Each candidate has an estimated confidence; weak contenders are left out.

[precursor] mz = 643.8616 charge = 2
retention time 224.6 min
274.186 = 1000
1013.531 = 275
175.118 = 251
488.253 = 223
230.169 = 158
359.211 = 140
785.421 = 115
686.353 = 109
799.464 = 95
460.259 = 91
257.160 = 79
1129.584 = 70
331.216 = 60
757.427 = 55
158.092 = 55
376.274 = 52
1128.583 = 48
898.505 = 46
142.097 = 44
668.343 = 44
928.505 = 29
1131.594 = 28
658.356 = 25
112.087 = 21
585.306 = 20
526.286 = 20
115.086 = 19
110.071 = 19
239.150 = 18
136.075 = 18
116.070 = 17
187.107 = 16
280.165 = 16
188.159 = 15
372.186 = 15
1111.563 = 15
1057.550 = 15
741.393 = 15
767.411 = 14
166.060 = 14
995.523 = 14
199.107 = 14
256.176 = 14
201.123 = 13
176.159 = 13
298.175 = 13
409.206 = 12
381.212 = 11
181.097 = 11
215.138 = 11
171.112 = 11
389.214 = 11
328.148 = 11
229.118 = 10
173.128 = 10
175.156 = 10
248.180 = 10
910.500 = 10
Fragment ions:
175.118: y1
274.186: y2
389.214: y3
799.464: y7
928.505: y8
359.211: b1
488.253: b2
585.306: b3
686.353: b4
785.421: b5
898.505: b6
1013.531: b7
158.092: y1-NH3
256.176: y2-H2O
257.160: y2-NH3
372.186: y3-NH3
910.500: y8-H2O
668.343: b4-H2O
767.411: b5-H2O
995.523: b7-H2O
331.216: a1
460.259: a2
658.356: a4
757.427: a5
171.112: internal PT-CO
173.128: internal TV-CO
181.097: internal PT-H2O
199.107: internal PT
201.123: internal TV
229.118: internal LD
280.165: internal PTV-H2O
298.175: internal PTV
328.148: internal EPT
526.286: internal PTVLD
112.087: immonium R-NH3
230.169: tag ion
Sequence: (+229.16)-EEPTVLDVR
Assignment confidence: 0.99
Formula: C53[13C]4H96N13[15N]O19 | Theoretical neutral mass: 1285.7081 Da | Error: +0.4 ppm | Backbone bonds with an ion: 8 of 8 | Protein: Serine/threonine-protein phosphatase (CHLRE_01g050850v5, A0A2K3E839) | Position in protein: 571-579 | Protein's organism: Chlamydomonas reinhardtii | Neutral mass: 1285.709 Da | Stretches of unproven order: none

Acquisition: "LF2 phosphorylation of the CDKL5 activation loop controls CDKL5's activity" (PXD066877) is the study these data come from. Organism(s): Chlamydomonas reinhardtii. Sample details: method: TMT 6-plex, Q Exactive Plus. Proteins were cut into peptides with trypsin. The fragments were produced by HCD.